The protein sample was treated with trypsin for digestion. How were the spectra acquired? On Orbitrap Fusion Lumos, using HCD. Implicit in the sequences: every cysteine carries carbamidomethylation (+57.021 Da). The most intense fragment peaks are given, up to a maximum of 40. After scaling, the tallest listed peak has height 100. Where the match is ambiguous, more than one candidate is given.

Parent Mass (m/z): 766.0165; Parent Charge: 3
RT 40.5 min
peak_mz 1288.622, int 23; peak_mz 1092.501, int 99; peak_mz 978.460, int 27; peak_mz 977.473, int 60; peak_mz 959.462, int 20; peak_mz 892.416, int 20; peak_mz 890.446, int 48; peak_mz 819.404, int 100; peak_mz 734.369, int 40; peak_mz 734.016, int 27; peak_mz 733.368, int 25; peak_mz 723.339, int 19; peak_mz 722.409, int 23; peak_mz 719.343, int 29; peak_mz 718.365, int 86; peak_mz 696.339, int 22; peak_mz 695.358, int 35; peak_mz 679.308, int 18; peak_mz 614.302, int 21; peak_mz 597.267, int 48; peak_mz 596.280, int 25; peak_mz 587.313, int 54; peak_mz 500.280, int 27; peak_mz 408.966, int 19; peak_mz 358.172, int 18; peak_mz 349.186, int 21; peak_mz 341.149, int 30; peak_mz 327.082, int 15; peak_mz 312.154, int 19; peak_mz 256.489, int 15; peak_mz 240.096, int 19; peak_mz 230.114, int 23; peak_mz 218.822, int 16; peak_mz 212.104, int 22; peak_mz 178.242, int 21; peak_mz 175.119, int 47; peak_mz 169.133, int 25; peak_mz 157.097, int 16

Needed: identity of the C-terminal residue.
Arginine (R).

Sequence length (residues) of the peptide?
20 amino acid residues.

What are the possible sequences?
QQTQQVQS[Phospho]PVDSATMSPVER
P(correct): 99%
Other contenders: -

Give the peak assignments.
175.12  y1
212.10  internal-QT-H2O
230.11  internal-QT
240.10  b2-NH3
312.15  internal-PVD
341.15  b3-NH3
358.17  b3
500.28  y4
587.31  y5
596.28  y11++
597.27  b5-NH3
696.34  b6-NH3
718.37  y6
819.40  y7
890.45  y8
959.46  y9-H2O
977.47  y9
1092.50  y10
1288.62  y12

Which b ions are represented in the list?
b3.

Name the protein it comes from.
RAS protein activator like 2 (Rasal2, E9PW37), residues 1086 to 1105.